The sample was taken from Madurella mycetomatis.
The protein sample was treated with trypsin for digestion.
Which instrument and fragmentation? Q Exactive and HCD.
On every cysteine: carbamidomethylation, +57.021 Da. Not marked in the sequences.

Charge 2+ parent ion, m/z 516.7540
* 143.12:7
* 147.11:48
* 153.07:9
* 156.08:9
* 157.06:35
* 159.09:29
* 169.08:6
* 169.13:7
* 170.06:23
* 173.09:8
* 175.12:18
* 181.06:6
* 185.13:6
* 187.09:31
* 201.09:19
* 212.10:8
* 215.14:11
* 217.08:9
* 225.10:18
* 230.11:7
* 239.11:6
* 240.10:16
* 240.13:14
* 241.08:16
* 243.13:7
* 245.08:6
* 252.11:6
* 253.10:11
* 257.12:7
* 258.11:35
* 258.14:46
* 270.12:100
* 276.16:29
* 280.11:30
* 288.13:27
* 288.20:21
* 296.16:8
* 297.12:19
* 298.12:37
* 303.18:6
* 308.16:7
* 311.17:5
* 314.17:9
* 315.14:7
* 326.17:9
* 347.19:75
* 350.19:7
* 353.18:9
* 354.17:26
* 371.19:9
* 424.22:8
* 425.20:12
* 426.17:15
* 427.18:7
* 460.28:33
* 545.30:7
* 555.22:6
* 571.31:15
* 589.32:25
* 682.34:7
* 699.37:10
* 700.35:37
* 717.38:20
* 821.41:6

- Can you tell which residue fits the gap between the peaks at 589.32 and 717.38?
  The gap equals 128.06 and corresponds to glutamine (Q), which has a residue mass of 128.06.

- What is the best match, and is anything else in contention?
  EWQEIAEK - confident

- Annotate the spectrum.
  - y1, 147.11
- imm(W), 159.09
- internal AE-CO, 173.09
- internal IA, 185.13
- internal AE, 201.09
- internal EI-CO, 215.14
- internal QE-CO, 230.11
- internal QE-H2O, 240.10
- internal EI, 243.13
- internal QE, 258.11
- y2-H2O, 258.14
- y2, 276.16
- a2, 288.13
- internal EIA-H2O, 296.16
- b2-H2O, 298.12
- internal EIA, 314.17
- internal WQ, 315.14
- y3, 347.19
- y6-H2O²⁺, 350.19
- internal QEI-H2O, 353.18
- internal QEI, 371.19
- y4, 460.28
- b4-H2O, 555.22
- y5-H2O, 571.31
- y5, 589.32
- y6-H2O, 699.37
- y6-NH3, 700.35
- y6, 717.38

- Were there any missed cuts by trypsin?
  None.